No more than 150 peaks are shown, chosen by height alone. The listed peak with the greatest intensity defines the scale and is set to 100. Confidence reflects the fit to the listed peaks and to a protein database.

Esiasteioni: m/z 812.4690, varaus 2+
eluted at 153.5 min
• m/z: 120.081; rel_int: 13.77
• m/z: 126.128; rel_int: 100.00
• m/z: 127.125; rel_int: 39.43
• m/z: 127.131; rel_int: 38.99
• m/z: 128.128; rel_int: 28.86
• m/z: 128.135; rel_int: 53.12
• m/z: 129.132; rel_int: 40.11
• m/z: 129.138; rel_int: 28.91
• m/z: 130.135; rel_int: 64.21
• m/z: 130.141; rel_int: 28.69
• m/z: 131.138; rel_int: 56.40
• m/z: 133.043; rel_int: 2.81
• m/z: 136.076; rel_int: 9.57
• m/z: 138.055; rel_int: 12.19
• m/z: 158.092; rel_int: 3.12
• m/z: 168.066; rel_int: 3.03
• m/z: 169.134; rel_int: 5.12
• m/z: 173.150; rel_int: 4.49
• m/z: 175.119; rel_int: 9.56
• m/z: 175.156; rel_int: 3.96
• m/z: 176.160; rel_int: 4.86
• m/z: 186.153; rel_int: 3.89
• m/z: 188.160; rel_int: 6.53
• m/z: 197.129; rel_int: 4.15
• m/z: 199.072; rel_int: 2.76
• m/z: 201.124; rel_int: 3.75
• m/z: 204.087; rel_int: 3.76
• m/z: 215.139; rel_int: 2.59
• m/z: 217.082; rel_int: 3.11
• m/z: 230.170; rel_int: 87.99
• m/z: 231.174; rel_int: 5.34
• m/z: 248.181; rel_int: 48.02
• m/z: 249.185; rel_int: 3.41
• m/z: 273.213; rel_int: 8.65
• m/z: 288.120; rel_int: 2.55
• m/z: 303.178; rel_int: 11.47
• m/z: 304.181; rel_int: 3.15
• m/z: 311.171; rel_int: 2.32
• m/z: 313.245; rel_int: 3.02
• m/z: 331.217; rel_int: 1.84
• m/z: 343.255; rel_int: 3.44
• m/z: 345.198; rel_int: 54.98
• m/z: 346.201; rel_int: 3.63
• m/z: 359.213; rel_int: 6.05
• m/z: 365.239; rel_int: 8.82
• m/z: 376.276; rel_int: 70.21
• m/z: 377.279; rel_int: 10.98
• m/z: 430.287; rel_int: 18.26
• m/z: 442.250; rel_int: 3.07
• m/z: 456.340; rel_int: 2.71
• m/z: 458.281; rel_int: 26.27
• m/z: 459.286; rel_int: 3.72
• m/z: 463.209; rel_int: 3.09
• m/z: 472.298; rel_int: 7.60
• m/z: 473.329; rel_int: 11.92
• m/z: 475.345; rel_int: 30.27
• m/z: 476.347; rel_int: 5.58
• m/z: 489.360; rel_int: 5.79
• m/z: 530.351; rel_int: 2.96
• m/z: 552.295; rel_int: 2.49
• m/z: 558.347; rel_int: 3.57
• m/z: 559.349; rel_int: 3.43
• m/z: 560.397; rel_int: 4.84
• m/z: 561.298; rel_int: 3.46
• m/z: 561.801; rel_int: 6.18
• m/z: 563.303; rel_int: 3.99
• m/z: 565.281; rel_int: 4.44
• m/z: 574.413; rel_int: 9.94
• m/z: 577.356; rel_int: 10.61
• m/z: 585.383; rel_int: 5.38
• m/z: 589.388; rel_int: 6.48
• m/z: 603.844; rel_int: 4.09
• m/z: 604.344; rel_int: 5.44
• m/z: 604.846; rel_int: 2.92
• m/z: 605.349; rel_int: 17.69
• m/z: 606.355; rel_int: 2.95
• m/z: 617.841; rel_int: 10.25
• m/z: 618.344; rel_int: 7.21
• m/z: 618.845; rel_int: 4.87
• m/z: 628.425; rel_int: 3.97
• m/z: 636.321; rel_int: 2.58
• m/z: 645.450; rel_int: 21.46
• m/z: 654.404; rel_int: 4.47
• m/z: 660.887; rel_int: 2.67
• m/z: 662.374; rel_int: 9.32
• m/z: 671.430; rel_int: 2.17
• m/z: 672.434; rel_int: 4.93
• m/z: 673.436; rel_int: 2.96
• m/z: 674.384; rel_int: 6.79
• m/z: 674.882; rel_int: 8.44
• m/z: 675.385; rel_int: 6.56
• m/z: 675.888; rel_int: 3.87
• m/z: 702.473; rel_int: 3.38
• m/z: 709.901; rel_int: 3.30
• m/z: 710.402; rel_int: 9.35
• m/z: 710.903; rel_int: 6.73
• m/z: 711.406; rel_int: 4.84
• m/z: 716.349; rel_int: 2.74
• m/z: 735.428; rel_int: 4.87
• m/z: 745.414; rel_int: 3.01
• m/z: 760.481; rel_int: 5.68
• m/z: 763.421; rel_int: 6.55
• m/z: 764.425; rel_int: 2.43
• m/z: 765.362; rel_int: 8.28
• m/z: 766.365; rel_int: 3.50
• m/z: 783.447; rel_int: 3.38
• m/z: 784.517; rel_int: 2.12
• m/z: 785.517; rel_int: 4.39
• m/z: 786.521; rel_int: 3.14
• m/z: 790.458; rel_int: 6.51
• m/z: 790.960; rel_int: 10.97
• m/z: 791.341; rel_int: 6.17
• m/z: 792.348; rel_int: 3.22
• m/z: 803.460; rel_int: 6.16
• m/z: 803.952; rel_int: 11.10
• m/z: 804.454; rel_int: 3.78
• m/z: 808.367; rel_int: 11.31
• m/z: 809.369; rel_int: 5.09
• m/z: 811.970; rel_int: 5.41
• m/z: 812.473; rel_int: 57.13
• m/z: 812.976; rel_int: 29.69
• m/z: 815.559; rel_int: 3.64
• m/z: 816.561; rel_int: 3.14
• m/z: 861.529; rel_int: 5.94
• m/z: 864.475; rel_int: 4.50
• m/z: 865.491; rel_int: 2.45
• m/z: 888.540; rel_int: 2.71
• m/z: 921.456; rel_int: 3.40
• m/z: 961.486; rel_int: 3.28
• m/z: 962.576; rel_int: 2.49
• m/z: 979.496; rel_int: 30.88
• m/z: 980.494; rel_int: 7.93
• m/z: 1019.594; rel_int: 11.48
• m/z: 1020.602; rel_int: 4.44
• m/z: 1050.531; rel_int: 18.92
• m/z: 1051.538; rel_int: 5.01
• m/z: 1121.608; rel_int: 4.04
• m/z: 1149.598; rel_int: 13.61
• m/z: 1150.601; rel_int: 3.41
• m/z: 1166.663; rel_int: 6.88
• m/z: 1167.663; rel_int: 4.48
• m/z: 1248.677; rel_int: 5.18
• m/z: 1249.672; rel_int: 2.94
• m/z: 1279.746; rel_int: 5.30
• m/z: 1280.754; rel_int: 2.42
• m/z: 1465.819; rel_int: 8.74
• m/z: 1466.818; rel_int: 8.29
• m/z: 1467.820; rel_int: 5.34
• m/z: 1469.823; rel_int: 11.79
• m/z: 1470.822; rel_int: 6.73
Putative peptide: (tmt)-DLFGTTDAVVK(tmt), firm
Elemental formula: C68[13C]8H124N14[15N]2O22; Precursor error: -3.1 ppm; Intensity explained: 70%; Backbone bonds with an ion: 10 of 10; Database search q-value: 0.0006; Protein's organism: Homo sapiens; Neutral mass: 1622.923 Da; Cleavage: one end was not made by the enzyme
Labelled peaks:
120.08 imm(F)
126.13 tag reporter
127.13 tag reporter
127.13 tag reporter
128.13 tag reporter
128.14 tag reporter
129.13 tag reporter
129.14 tag reporter
130.14 tag reporter
130.14 tag reporter
131.14 tag reporter
199.07 internal TD-H2O
217.08 internal TD
230.17 whole tag
231.17 whole tag M+1
288.12 internal TDA
345.20 b1
346.20 b1 M+1
376.28 y1
377.28 y1 M+1
430.29 a2
458.28 b2
459.29 b2 M+1
475.35 y2
476.35 y2 M+1
574.41 y3
577.36 a3
605.35 b3
606.36 b3 M+1
628.43 y4-NH3
645.45 y4
662.37 b4
735.43 a5
745.41 b5-H2O
760.48 y5
763.42 b5
764.43 b5 M+1
803.46 precursor-H2O 2+
803.95 precursor-NH3 2+
804.45 precursor-NH3 2+ M+1
812.47 precursor 2+
812.98 precursor 2+ M+1
861.53 y6
864.48 b6
961.49 b7-H2O
962.58 y7
979.50 b7
980.49 b7 M+1
1019.59 y8
1020.60 y8 M+1
1050.53 b8
1051.54 b8 M+1
1121.61 a9
1149.60 b9
1150.60 b9 M+1
1166.66 y9
1167.66 y9 M+1
1248.68 b10
1249.67 b10 M+1
1279.75 y10
1280.75 y10 M+1

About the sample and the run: The sample analysed here came from Homo sapiens. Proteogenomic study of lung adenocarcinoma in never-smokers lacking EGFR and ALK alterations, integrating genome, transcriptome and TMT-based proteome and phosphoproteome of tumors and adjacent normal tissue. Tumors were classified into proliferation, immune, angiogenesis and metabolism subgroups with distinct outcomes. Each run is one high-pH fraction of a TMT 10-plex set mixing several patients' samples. Conditions of this sample: material: lung tissue; clinical group: never-smoker lung adenocarcinoma without EGFR or ALK alteration; extract: tryptic peptides, high-pH reversed-phase fraction, global proteome; fraction: 1. The protein sample was treated with trypsin for digestion. Acquisition details: instrument Q Exactive, fragmentation HCD.